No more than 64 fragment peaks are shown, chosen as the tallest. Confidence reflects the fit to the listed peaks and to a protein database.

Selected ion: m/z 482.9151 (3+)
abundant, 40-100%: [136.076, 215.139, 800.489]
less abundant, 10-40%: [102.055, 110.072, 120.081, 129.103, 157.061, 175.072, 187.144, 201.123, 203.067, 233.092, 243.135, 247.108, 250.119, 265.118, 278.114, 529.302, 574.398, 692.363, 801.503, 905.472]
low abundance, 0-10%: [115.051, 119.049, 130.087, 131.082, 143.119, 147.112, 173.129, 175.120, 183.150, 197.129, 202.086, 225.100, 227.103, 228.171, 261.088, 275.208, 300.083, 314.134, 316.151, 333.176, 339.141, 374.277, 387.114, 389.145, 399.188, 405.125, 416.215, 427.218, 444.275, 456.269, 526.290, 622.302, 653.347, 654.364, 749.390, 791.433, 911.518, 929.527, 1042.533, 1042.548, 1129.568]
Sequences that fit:
1) SDSDLEPESIVKK: 99%
Molecular formula: C61H103N15O25 | Error: -1.0 ppm | Cleavages seen: 8 of 12 | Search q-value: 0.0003 | Observed mass: 1445.723 Da
Annotation: 147.112 (y1 +K); 275.208 (y2 +K); 374.277 (y3 +V); 574.398 (y5 +SI); 800.489 (y7 +PE); 929.527 (y8 +E); 203.067 (b2 +SD); 405.125 (b4 +SD); 129.103 (y1-H2O); 130.087 (y1-NH3); 911.518 (y8-H2O); 456.269 (y8-H2O++); 387.114 (b4-H2O); 175.072 (a2); 314.134 (internal PES); 316.151 (internal SDL); 427.218 (internal PESI); 526.290 (internal PESIV); 102.055 (imm. E)

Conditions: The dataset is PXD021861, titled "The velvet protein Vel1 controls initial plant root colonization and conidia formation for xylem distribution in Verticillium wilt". The biological source of the sample is Verticillium dahliae JR2. Sample details: strain: JR2; material: mycelium; medium: potato dextrose medium; time: 72 h growth; extract: GFP-Trap affinity pull-down. Digestion: trypsin. Instrument | Q Exactive HF. Peaks come from MaxQuant's processed lists, in which most multiply charged fragments are given as 1+.